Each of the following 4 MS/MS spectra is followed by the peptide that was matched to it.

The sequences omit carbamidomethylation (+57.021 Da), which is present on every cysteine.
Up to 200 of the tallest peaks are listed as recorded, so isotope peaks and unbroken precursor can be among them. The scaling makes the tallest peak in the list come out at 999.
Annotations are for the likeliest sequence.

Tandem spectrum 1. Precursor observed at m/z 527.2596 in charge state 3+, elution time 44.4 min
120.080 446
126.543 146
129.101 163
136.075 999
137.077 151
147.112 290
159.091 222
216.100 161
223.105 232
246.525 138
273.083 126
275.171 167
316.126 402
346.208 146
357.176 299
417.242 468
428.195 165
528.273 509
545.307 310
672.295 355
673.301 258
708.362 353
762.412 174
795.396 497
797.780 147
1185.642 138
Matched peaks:
147.112  y1 +K
275.171  y2 +Q
346.208  y3 +A
417.242  y4 +A
545.307  y5 +Q
708.362  y6 +Y
795.396  y7 +S
316.126  b2 +WE
672.295  b5 +LQD
129.101  y1-H2O
357.176  int LQD
136.075  imm Y
159.091  imm W
137.077  imm Y 13C
673.301  b5 13C
Top candidate: WELQDLSYQAAQK
How sure: high

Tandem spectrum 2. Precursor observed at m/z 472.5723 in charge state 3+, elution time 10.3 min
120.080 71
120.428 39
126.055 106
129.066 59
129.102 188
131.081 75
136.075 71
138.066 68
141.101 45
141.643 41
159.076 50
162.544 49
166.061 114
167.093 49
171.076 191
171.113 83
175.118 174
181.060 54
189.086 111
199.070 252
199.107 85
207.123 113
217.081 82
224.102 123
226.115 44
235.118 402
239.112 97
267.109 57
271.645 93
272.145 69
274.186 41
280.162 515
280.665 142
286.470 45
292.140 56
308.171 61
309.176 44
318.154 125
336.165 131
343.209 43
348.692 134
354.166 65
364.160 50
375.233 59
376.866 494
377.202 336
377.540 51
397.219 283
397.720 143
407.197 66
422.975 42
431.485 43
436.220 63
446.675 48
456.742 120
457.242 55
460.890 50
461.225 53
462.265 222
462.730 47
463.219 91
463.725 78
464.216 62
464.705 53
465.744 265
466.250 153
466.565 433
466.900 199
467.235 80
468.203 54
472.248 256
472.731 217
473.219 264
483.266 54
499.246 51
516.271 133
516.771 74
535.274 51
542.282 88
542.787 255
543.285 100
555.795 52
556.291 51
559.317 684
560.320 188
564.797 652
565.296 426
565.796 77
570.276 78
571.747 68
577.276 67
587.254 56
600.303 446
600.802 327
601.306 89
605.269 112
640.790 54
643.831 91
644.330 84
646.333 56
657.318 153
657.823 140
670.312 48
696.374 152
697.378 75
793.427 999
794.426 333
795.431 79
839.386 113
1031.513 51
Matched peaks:
175.118  y1 +R
274.186  y2 +V
375.233  y3 +T
462.265  y4 +S
559.317  y5 +P
280.162  y5^2
696.374  y6 +H
348.692  y6^2
793.427  y7 +P
397.219  y7^2
465.744  y8^2 +H
516.271  y9^2 +T
564.797  y10^2 +P
376.866  y10^3
643.831  y12^2 +SA
217.081  b2 +ES
271.645  y5-NH3^2
456.742  y8-H2O^2
555.795  y10-H2O^2
199.070  b2-H2O
468.203  b5-H2O
605.269  b6-H2O
189.086  a2
466.565  parent-H2O^3
131.081  int SA-CO
159.076  int SA
171.113  int PT-CO
199.107  int PT
207.123  int HP-CO
235.118  int HP
239.112  int TH
318.154  int PTH-H2O
336.165  int PTH
570.276  int PTHPH
272.145  y5-NH3^2 13C
280.665  y5^2 13C
377.202  y10^3 13C
377.540  y10^3 13C2
397.720  y7^2 13C
457.242  y8-H2O^2 13C
466.250  y8^2 13C
466.900  parent-H2O^3 13C
467.235  parent-H2O^3 13C2
516.771  y9^2 13C
556.291  y10-H2O^2 13C
560.320  y5 13C
565.296  y10^2 13C
565.796  y10^2 13C2
644.330  y12^2 13C
697.378  y6 13C
794.426  y7 13C
795.431  y7 13C2
Top candidate: ESAPTHPHPSTVR
How sure: very high

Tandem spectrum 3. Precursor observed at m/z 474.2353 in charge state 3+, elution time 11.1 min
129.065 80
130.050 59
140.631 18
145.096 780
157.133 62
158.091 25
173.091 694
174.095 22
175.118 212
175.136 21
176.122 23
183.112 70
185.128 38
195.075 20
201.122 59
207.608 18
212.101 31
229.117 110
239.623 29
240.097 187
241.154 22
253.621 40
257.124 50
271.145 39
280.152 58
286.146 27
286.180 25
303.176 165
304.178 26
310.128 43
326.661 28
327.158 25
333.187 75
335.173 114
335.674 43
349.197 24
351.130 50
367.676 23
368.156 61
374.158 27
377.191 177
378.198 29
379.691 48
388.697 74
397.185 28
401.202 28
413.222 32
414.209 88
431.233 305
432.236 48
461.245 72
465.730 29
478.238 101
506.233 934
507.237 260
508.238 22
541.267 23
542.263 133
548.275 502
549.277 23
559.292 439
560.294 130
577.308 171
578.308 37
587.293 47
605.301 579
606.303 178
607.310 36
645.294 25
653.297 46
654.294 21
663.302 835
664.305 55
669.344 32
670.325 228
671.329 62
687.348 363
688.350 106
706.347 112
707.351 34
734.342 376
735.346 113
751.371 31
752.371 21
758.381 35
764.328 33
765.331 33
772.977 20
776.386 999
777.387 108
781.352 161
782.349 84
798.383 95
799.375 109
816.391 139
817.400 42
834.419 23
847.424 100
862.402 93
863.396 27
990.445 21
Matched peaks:
175.118  y1 +R
303.176  y2 +Q
431.233  y3 +Q
559.292  y4 +Q
280.152  y4^2
687.348  y5 +Q
816.391  y6 +E
377.191  b3 +RGY
506.233  b4 +E
253.621  b4^2
605.301  b5 +V
734.342  b6 +E
367.676  b6^2
862.402  b7 +Q
158.091  y1-NH3
286.146  y2-NH3
413.222  y3-H2O
414.209  y3-NH3
207.608  y3-NH3^2
542.263  y4-NH3
670.325  y5-NH3
798.383  y6-H2O
587.293  b5-H2O
349.197  a3
478.238  a4
577.308  a5
706.347  a6
201.122  int EV-CO
229.117  int EV
257.124  int QQ
176.122  y1 13C
304.178  y2 13C
378.198  b3 13C
432.236  y3 13C
507.237  b4 13C
508.238  b4 13C2
560.294  y4 13C
578.308  a5 13C
606.303  b5 13C
607.310  b5 13C2
671.329  y5-NH3 13C
688.350  y5 13C
707.351  a6 13C
735.346  b6 13C
817.400  y6 13C
Top candidate: RGYEVEQQQQR
How sure: very high

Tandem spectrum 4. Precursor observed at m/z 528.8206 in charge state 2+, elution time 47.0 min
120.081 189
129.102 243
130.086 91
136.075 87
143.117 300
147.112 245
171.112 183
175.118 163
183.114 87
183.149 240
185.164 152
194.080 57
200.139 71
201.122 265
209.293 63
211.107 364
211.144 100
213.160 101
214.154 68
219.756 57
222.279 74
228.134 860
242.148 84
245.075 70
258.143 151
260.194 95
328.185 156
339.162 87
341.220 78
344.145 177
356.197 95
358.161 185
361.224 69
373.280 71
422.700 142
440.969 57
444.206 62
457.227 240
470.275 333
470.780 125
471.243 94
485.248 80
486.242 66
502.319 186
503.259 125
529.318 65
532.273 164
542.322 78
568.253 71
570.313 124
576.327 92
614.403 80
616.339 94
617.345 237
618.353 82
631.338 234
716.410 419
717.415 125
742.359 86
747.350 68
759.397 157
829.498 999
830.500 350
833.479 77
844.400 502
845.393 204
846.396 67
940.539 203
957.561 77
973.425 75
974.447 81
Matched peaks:
147.112  y1 +K
260.194  y2 +L
373.280  y3 +L
502.319  y4 +E
617.345  y5 +D
716.410  y6 +V
829.498  y7 +I
957.561  y8 +Q
228.134  b2 +VQ
341.220  b3 +I
129.102  y1-H2O
130.086  y1-NH3
940.539  y8-NH3
470.275  y8-H2O^2
211.107  b2-NH3
200.139  a2
328.185  int IVD
344.145  int VDE
358.161  int DEL
457.227  int IVDE
471.243  int DELL
470.780  y8-H2O^2 13C
618.353  y5 13C
717.415  y6 13C
830.500  y7 13C
Top candidate: VQIVDELLK
How sure: very high

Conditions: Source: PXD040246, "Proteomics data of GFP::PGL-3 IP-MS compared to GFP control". Sample from Caenorhabditis elegans. Sample conditions: material: embryos; treatment: heat stress (26 °C); extract: GFP-Trap immunoprecipitation. Protease: trypsin. Tandem mass spectra were obtained on Orbitrap Exploris 480 by means of HCD fragmentation.